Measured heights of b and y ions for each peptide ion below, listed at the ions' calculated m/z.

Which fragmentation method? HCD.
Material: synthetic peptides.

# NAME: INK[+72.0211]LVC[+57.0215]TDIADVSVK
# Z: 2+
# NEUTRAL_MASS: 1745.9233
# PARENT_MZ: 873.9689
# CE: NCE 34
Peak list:
(147.113;30) y1
(228.134;14) b2
(246.181;6) y2
(333.213;14) y3
(428.250;100) b3
(432.282;20) y4
(541.334;11) b4
(547.309;15) y5
(618.346;11) y6
(731.430;7) y7
(846.457;14) y8
(947.504;20) y9

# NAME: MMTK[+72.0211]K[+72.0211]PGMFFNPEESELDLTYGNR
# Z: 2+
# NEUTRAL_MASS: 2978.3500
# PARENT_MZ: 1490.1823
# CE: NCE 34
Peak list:
(175.119;38) y1
(263.088;20) b2
(346.183;30) y3
(509.247;39) y4
(564.252;31) b4
(610.294;37) y5
(723.378;100) y6
(838.405;18) y7
(951.489;20) y8
(1167.564;35) y10
(1296.607;21) y11
(1522.702;77) y13

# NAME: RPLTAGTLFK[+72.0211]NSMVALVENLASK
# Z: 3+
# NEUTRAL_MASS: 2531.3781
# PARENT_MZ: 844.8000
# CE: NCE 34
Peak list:
(147.113;8) y1
(234.145;18) y2
(305.182;21) y3
(367.245;3) b3
(418.266;17) y4
(468.293;5) b4
(532.309;30) y5
(539.330;8) b5
(579.338;22) b10++
(596.352;7) b6
(636.359;11) b11++
(661.352;43) y6
(679.875;52) b12++
(697.399;23) b7
(745.395;9) b13++
(760.420;63) y7
(810.483;59) b8
(873.504;47) y8
(944.541;100) y9
(957.552;92) b9
(1043.609;66) y10
(1157.668;49) b10
(1174.650;18) y11
(1261.682;16) y12
(1271.711;11) b11
(1358.743;11) b12
(1375.725;14) y13
(1489.783;12) b13

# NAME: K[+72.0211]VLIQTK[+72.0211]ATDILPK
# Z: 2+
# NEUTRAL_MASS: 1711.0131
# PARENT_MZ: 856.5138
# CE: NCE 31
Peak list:
(147.113;53) y1
(244.166;70) y2
(300.192;100) b2
(357.250;16) y3
(379.226;1) y7++
(413.276;92) b3
(470.334;11) y4
(513.813;4) b8++
(526.360;19) b4
(585.361;4) y5
(654.419;4) b5
(678.393;1) b11++
(686.408;16) y6
(755.466;4) b6
(757.445;17) y7
(955.582;1) b7
(957.562;15) y8
(1026.619;8) b8
(1058.609;27) y9
(1186.668;32) y10
(1242.694;4) b10
(1299.752;25) y11
(1412.836;17) y12

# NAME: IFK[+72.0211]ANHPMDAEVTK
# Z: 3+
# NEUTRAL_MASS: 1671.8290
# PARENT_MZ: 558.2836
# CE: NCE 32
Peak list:
(147.113;58) y1
(248.160;82) y2
(261.160;30) b2
(347.229;28) y3
(392.211;1) b6++
(397.192;1) y7++
(445.718;39) y8++
(461.276;13) b3
(476.271;13) y4
(514.247;21) y9++
(547.309;17) y5
(571.269;17) y10++
(599.290;7) b10++
(606.788;45) y11++
(646.356;1) b5
(662.336;18) y6
(663.811;2) b11++
(706.846;100) y12++
(713.345;1) b12++
(763.869;1) b13++
(780.380;79) y13++
(783.415;4) b6
(793.376;14) y7
(880.468;1) b7
(890.429;84) y8
(1011.508;1) b8
(1027.488;10) y9
(1126.535;1) b9
(1141.531;7) y10
(1197.572;2) b10
(1212.568;11) y11
(1326.615;4) b11
(1412.684;1) y12
(1425.683;1) b12

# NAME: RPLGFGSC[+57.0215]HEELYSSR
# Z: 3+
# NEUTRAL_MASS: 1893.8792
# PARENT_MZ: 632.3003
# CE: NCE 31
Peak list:
(175.119;100) y1
(254.161;28) b2
(262.151;13) y2
(349.183;31) y3
(424.267;8) b4
(442.211;2) y7++
(506.743;31) b9++
(510.741;23) y8++
(512.246;35) y4
(571.264;67) b10++
(590.756;15) y9++
(635.785;31) b11++
(692.327;12) b12++
(715.389;23) b7
(754.373;52) y6
(773.859;5) b13++
(821.370;5) y14++
(860.891;1) b15++
(869.896;13) y15++
(875.419;66) b8
(883.416;59) y7
(1383.647;3) b12

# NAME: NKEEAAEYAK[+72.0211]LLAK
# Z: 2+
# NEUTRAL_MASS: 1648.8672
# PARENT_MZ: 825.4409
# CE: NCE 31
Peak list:
(147.113;69) y1
(218.150;59) y2
(243.145;100) b2
(331.234;30) y3
(372.188;54) b3
(444.318;35) y4
(468.209;6) b8++
(501.230;37) b4
(503.727;3) b9++
(572.267;31) b5
(603.786;5) b10++
(643.305;16) b6
(644.434;23) y5
(660.328;4) b11++
(715.471;22) y6
(716.870;2) b12++
(752.388;1) b13++
(768.419;39) y13++
(772.347;14) b7
(878.535;35) y7
(935.411;2) b8
(1006.448;10) b9
(1078.614;52) y9
(1149.651;51) y10
(1206.564;9) b10
(1278.694;53) y11
(1319.648;12) b11
(1407.737;48) y12

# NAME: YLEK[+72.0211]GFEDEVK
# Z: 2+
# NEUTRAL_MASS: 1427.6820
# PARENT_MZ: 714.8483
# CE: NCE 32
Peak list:
(147.113;36) y1
(246.181;21) y2
(277.155;83) b2
(375.224;11) y3
(406.197;13) b3
(490.251;15) y4
(512.253;12) y8++
(576.775;3) y9++
(606.313;6) b4
(619.293;20) y5
(633.317;4) y10++
(663.335;1) b5
(766.362;17) y6
(810.403;3) b6
(823.383;100) y7
(1023.499;48) y8
(1054.473;1) b8
(1152.542;61) y9
(1265.626;14) y10

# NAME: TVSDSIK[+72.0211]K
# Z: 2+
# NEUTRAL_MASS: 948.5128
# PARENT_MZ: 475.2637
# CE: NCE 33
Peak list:
(147.113;7) y1
(201.123;51) b2
(288.155;3) b3
(347.229;59) y2
(403.182;8) b4
(460.313;6) y3
(490.214;2) b5
(547.345;19) y4
(603.298;5) b6
(662.372;9) y5
(749.404;100) y6
(848.472;2) y7

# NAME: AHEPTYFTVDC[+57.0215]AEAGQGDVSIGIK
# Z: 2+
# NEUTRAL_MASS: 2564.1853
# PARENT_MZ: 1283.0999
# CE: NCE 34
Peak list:
(147.113;13) y1
(209.103;85) b2
(260.197;6) y2
(317.218;20) y3
(338.146;100) b3
(430.302;12) y4
(435.199;3) b4
(517.334;17) y5
(536.246;3) b5
(616.403;20) y6
(699.310;7) b6
(731.430;4) y7
(788.451;12) y8
(846.378;10) b7
(947.426;6) b8
(973.531;18) y10
(1044.568;17) y11
(1046.494;4) b9
(1161.521;6) b10
(1173.611;7) y12
(1244.648;5) y13
(1321.552;3) b11
(1392.589;3) b12
(1404.679;12) y14
(1519.706;17) y15
(1521.631;6) b13
(1592.669;4) b14
(1618.774;6) y16
(1719.822;7) y17
(1866.890;4) y18

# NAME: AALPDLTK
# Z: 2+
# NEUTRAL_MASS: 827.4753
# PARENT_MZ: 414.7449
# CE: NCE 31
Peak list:
(143.081;31) b2
(147.113;6) y1
(238.639;1) y4++
(248.160;8) y2
(256.166;7) b3
(287.166;17) y5++
(343.708;13) y6++
(353.218;1) b4
(361.245;14) y3
(476.271;8) y4
(573.324;100) y5
(686.408;30) y6
(757.445;5) y7